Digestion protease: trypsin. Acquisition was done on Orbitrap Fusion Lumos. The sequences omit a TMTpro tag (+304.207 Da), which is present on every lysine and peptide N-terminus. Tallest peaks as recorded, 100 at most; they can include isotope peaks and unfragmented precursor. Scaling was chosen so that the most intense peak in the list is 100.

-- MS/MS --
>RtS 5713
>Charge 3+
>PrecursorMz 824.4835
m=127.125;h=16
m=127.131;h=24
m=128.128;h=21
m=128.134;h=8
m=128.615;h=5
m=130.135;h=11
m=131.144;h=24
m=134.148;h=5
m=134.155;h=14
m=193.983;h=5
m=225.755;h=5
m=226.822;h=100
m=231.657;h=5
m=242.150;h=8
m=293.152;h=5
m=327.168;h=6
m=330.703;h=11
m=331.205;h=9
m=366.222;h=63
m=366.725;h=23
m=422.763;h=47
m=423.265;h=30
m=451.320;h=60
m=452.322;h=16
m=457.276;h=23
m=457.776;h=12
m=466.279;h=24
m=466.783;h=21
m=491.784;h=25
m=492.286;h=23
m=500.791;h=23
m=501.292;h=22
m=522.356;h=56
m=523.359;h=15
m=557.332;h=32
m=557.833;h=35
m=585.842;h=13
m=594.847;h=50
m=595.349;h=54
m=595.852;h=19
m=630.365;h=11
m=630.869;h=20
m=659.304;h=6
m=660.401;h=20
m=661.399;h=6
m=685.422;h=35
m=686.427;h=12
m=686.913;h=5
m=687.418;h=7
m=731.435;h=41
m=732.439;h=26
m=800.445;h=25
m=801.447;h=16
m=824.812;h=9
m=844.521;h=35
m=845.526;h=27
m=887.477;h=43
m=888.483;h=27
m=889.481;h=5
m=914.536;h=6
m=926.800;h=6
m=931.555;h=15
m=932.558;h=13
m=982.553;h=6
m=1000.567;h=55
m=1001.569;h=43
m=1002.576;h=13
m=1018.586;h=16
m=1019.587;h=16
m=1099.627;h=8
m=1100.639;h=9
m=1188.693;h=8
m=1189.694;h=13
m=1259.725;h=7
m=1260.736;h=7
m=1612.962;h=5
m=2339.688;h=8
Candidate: INQALSSIGALVLSDYAK
Match confidence: 99%
Other possibilities: none found
Modifications: only the fixed ones | Formula: C99[13C]14H189N23[15N]4O33 | Calculated monoisotopic mass: 2470.4292 Da | Intensity explained: 57% | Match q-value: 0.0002 | Precursor neutral mass: 2470.429 Da
Peak labels:
127.125	tag reporter
127.131	tag reporter
128.128	tag reporter
128.134	tag reporter
130.135	tag reporter
131.144	tag reporter
134.148	tag reporter
134.155	tag reporter
242.150	int. IGA
451.320	y1
452.322	y1 M+1
491.784	y6-H2O 2+
492.286	y6-H2O 2+ M+1
500.791	y6 2+
501.292	y6 2+ M+1
522.356	y2
523.359	y2 M+1
660.401	b3
661.399	b3 M+1
685.422	y3
686.427	y3 M+1
731.435	b4
732.439	b4 M+1
800.445	y4
801.447	y4 M+1
844.521	b5
845.526	b5 M+1
887.477	y5
888.483	y5 M+1
889.481	y5 M+2
914.536	b6-NH3
931.555	b6
932.558	b6 M+1
982.553	y6-H2O
1000.567	y6
1001.569	y6 M+1
1002.576	y6 M+2
1018.586	b7
1019.587	b7 M+1
1099.627	y7
1100.639	y7 M+1
1188.693	b9
1259.725	b10
1260.736	b10 M+1